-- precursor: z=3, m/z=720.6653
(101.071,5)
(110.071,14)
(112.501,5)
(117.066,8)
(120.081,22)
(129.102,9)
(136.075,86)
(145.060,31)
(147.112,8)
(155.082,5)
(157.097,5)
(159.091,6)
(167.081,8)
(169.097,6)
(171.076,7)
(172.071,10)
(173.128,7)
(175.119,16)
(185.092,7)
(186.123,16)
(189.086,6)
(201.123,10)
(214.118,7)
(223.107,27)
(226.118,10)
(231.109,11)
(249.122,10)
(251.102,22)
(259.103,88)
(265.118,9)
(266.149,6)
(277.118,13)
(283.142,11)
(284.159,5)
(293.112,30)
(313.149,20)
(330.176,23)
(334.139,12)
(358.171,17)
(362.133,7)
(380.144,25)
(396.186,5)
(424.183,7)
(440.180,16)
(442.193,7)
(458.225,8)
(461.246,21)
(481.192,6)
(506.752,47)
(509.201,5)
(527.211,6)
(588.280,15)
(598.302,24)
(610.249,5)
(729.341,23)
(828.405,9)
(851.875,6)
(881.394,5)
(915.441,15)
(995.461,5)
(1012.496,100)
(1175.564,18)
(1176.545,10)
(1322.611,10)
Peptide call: SGNVTSYEFYPSVMHSQAR (confidence 99%)
Modifications: none
Molecular formula: C94H138N26O31S
Precursor error: -0.1 ppm
Backbone bonds with an ion: 12 of 18
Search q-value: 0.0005
Stretches of unproven order: S1-G2, T5-E8, S16-A18
Peak labels:
(101.071,5) <imm(Q)>
(110.071,14) <imm(H)>
(112.501,5) <unknown>
(117.066,8) <a2>
(120.081,22) <imm(F)>
(129.102,9) <unknown>
(136.075,86) <imm(Y)>
(145.060,31) <b2>
(147.112,8) <unknown>
(155.082,5) <unknown>
(157.097,5) <int(PS-CO)>
(159.091,6) <unknown>
(167.081,8) <int(PS-H2O)>
(169.097,6) <unknown>
(171.076,7) <int(TS-H2O)>
(172.071,10) <int(GN)>
(173.128,7) <int(VT-CO)>
(175.119,16) <y1>
(185.092,7) <int(PS)>
(186.123,16) <int(NV-CO)>
(189.086,6) <int(TS)>
(201.123,10) <int(VT)>
(214.118,7) <int(NV)>
(223.107,27) <int(SY-CO)>
(226.118,10) <unknown>
(231.109,11) <a3>
(249.122,10) <int(EF-CO)>
(251.102,22) <int(SY)>
(259.103,88) <b3>
(265.118,9) <int(YE-CO)>
(266.149,6) <int(PSV-H2O)>
(277.118,13) <int(EF)>
(283.142,11) <unknown>
(284.159,5) <int(PSV)>
(293.112,30) <int(YE)>
(313.149,20) <unknown>
(330.176,23) <a4>
(334.139,12) <unknown>
(358.171,17) <b4>
(362.133,7) <int(SYE-H2O)>
(380.144,25) <int(SYE)>
(396.186,5) <unknown>
(424.183,7) <unknown>
(440.180,16) <int(YEF)>
(442.193,7) <b5-NH3>
(458.225,8) <y8++>
(461.246,21) <y4>
(481.192,6) <int(TSYE)>
(506.752,47) <y9++>
(509.201,5) <unknown>
(527.211,6) <int(SYEF)>
(588.280,15) <y10++>
(598.302,24) <y5>
(610.249,5) <unknown>
(729.341,23) <y6>
(828.405,9) <y7>
(851.875,6) <unknown>
(881.394,5) <unknown>
(915.441,15) <y8>
(995.461,5) <y9-NH3>
(1012.496,100) <y9>
(1175.564,18) <y10>
(1176.545,10) <unknown>
(1322.611,10) <y11>

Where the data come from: Protease: trypsin. Data were collected with HCD fragmentation on Q Exactive.